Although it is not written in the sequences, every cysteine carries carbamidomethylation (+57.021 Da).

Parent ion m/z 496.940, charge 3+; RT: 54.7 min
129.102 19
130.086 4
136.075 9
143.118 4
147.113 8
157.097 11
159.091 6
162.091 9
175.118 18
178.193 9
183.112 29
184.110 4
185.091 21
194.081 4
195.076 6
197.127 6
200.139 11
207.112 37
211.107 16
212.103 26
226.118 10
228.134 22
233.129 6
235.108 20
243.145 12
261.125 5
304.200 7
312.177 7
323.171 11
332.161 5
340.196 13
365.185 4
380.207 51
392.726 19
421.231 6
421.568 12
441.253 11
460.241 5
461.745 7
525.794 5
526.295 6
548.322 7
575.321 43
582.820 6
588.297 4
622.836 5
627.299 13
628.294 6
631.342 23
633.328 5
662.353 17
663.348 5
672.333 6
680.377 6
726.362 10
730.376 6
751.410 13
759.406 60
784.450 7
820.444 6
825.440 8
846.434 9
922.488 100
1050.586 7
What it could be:
- LNPNKPVVEWHR: 99%
Modified residues: none
Molecular formula: C68H105N21O17
Explained intensity: 32%
Bonds covered: 9 of 11
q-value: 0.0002
Source protein: ADP-dependent glucokinase (ADPGK, Q9BRR6)
Specificity: one end was not made by the enzyme
Identified fragments: {"159.091": "Imm-W", "175.118": "y(1)", "200.139": "a(2)", "211.107": "b(2)-NH3", "228.134": "b(2)", "312.177": "y(2)", "340.196": "internal-PNK", "421.231": "y(10)^3", "461.745": "y(7)^2", "525.794": "y(8)^2", "582.820": "y(9)^2", "622.836": "y(10)-NH3^2", "627.299": "y(4)", "631.342": "y(10)^2", "726.362": "y(5)", "825.440": "y(6)", "922.488": "y(7)", "1050.586": "y(8)"}

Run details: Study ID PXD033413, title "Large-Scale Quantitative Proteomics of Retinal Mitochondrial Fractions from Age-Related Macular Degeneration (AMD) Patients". In terms of species, the sample is from Homo sapiens. Recorded for this sample: material: retinal pigment epithelium, organelle-enriched fraction; clinical group: no AMD (Minnesota Grading System stage 1). Proteolysis was carried out with trypsin. Instrument | Orbitrap Fusion Lumos.